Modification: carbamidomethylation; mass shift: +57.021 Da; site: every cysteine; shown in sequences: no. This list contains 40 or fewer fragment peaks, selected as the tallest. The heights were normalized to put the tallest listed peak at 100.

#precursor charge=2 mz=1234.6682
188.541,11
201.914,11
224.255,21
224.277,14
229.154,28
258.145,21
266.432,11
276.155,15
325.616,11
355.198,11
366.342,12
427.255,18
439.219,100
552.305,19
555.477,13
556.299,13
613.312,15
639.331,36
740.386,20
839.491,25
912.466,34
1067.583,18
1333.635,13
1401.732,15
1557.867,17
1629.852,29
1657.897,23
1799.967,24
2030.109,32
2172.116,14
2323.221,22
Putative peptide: IALEELGIIDRSFVTATSLYEK (confident)
Modified residues: none
Chemical formula: C112H182N26O36
Monoisotopic mass: 2467.3210 Da
Error: +0.3 ppm
Bond coverage: 12 of 21
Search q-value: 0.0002
Protein match: DNA repair and recombination protein RadA (radA3, A0A060HNS0)
Protein positions: 94-115
Species: Nitrososphaera viennensis
Observed mass: 2467.322 Da
Fragment annotation: 258.145 is y2-H2O, 276.155 is y2, 427.255 is b4, 439.219 is y3, 552.305 is y4, 556.299 is b5, 639.331 is y5, 740.386 is y6, 839.491 is b8, 912.466 is y8, 1067.583 is b10, 1401.732 is y12, 1629.852 is y14, 1657.897 is b15, 1799.967 is y16, 2030.109 is b19

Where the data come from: The sample is from Nitrososphaera viennensis EN76. Experimental condition: strain: EN76; material: cells; treatment: copper limitation (TETA chelator); time: 13 days; extract: TRIzol protein extract. Proteolysis was carried out with trypsin. The data come from Q Exactive Plus. Multiply charged fragments may be listed at their singly charged m/z, since the data were charge-deconvoluted.